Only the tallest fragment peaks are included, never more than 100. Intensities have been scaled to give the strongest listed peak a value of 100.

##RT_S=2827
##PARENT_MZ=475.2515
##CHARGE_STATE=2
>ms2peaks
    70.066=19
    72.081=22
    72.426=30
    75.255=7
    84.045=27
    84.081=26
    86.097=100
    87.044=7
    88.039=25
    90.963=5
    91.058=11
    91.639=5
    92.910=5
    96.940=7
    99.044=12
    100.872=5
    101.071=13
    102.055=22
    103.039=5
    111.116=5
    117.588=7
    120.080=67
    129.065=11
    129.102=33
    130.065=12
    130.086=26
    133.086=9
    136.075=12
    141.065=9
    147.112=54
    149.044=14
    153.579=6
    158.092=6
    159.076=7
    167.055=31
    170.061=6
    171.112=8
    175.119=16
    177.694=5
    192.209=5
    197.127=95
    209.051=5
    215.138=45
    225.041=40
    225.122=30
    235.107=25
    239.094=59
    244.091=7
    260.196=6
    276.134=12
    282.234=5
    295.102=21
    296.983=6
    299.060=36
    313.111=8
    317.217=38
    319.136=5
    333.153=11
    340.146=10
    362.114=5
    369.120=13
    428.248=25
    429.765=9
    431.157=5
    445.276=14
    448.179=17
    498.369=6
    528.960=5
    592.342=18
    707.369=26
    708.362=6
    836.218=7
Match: ELDFQGIK
Posterior probability: 99%
Also possible: none found
PTMs: none | Formula: C43H68N10O14 | Monoisotopic mass: 948.4916 Da | Precursor mass error: -3.4 ppm | Share of listed intensity explained: 48% | Bonds covered: 6 of 7 | Species: Nitrospira moscoviensis | Precursor neutral mass: 948.488 Da
What each peak is: [(84.045, "E-H2O immonium"), (84.081, "K-NH3 immonium"), (86.097, "L/I immonium"), (88.039, "D immonium"), (101.071, "Q immonium"), (102.055, "a(1)+"), (120.080, "F immonium"), (129.102, "y(1)-H2O+"), (130.086, "y(1)-NH3+"), (147.112, "y(1)+"), (215.138, "a(2)+"), (225.122, "b(2)-H2O+"), (260.196, "y(2)+"), (317.217, "y(3)+"), (333.153, "FQG internal"), (340.146, "b(3)-H2O+"), (428.248, "y(4)-NH3+"), (445.276, "y(4)+"), (448.179, "DFQG internal"), (592.342, "y(5)+"), (707.369, "y(6)+")]

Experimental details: Organism(s): Nitrospira moscoviensis. Sample conditions: run type: fraction series; strain: M-1; genome: NZ_CP011801.1; material: cells; medium: NOB mineral salts medium with nitrite; setting: membrane bioreactor, steady state; extract: soluble protein fraction, high pH reversed-phase fractionated; fraction: high pH fraction 2. The protein sample was treated with trypsin for digestion. Acquisition was done on Q Exactive.